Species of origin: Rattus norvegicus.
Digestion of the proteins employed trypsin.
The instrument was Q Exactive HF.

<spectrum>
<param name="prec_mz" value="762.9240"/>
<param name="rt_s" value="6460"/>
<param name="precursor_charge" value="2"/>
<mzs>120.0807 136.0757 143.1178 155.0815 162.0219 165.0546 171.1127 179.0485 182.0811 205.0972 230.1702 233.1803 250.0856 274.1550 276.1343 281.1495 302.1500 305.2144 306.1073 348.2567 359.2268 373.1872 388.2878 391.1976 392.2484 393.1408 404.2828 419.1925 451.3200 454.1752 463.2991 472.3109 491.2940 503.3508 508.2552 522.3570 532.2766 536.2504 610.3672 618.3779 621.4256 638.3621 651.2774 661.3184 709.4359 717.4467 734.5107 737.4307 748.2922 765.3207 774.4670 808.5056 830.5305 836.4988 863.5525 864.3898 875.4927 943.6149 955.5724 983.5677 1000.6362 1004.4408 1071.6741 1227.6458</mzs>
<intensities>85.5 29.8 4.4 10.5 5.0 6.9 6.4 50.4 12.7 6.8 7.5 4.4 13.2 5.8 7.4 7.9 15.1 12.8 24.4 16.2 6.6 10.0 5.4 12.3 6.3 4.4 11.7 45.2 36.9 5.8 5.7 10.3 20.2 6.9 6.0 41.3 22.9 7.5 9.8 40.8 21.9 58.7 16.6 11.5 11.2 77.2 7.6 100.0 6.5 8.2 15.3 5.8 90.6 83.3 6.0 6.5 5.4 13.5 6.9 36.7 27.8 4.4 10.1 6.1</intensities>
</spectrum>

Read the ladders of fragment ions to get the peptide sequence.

The precursor sits at m/z 762.9240 with charge 2+, so the neutral mass is 1523.833 Da.

From the C-terminus, the y series, with water plus one proton (19.018) as its origin:
y1 179.0485: +160.0307 = C(+57.02)
y2 250.0856: +71.0371 = A
y4 454.1752: +204.0896 = a gap, perhaps F + G
Difference between MH+ and the last y ion: 1070.67 = an unresolved gap

b ladder (N-terminus first), start = proton (1.007):
b1 404.2828: +403.2755 = V with the terminal +304.21
b2 503.3508: +99.0680 = V
b3 618.3779: +115.0271 = D
b4 717.4467: +99.0688 = V
b5 830.5305: +113.0838 = L/I
b6 943.6149: +113.0844 = L/I
b7 1000.6362: +57.0213 = G
b8 1071.6741: +71.0379 = A

Partial sequence: (tmtpro)-VVDVLLGA(204.0896 Da)AC(cam). L = Leu or Ile.

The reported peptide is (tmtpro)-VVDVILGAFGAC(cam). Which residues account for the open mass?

204.0896: FG, 204.090 by calculation
The peptide's calculated mass is 1523.834 Da.

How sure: confident
Peak identities: imm. F at 120.0807, y1 at 179.0485, y2 at 250.0856, GAF internal at 276.1343, whole tag at 305.2144, b1 at 404.2828, y4 at 454.1752, b2 at 503.3508, b3 at 618.3779, b4 at 717.4467, b5 at 830.5305, b6 at 943.6149, b7 at 1000.6362, b8 at 1071.6741